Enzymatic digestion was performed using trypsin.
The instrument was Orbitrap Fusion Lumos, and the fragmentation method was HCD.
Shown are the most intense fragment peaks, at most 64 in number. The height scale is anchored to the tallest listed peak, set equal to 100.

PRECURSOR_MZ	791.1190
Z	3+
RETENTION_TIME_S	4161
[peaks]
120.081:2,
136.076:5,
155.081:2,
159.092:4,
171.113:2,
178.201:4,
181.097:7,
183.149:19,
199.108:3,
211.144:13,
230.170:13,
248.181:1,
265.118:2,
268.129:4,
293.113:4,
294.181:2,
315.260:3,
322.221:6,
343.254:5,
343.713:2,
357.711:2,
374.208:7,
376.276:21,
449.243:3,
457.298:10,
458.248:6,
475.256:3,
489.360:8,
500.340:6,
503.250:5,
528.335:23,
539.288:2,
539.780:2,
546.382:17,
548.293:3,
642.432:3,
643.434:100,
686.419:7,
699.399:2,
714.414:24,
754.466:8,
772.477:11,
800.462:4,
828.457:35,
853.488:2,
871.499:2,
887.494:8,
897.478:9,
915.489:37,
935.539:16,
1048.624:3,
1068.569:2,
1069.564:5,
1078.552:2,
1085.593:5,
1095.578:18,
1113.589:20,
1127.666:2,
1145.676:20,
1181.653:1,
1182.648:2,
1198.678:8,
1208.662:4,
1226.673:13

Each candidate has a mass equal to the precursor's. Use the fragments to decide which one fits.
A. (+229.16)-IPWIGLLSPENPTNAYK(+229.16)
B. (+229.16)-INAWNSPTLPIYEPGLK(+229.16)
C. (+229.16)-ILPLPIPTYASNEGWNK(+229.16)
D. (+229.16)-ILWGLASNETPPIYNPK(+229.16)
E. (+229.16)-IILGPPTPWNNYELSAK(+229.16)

(+229.16)-INAWNSPTLPIYEPGLK(+229.16), candidate B. b and y ion matches: 2 for A, 17 for B, 2 for C, 2 for D and 2 for E.

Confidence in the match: high, 99%
What each peak is:
136.076: immonium Y
155.081: int. PG
159.092: immonium W
171.113: int. GL
181.097: int. PT-H2O
183.149: int. LP-CO
199.108: int. PT
211.144: int. LP
230.170: intact tag
265.118: int. YE-CO
293.113: int. YE
315.260: a1
322.221: y4^2
343.254: b1
374.208: int. PIY
376.276: y1
457.298: b2
489.360: y2
500.340: a3
503.250: int. PIYE
528.335: b3
546.382: y3
643.434: y4
686.419: a4
714.414: b4
754.466: y5-H2O
772.477: y5
800.462: a5
828.457: b5
887.494: a6
897.478: b6-H2O
915.489: b6
935.539: y6
1048.624: y7
1085.593: a8
1095.578: b8-H2O
1113.589: b8
1127.666: y8-H2O
1145.676: y8
1198.678: a9
1208.662: b9-H2O
1226.673: b9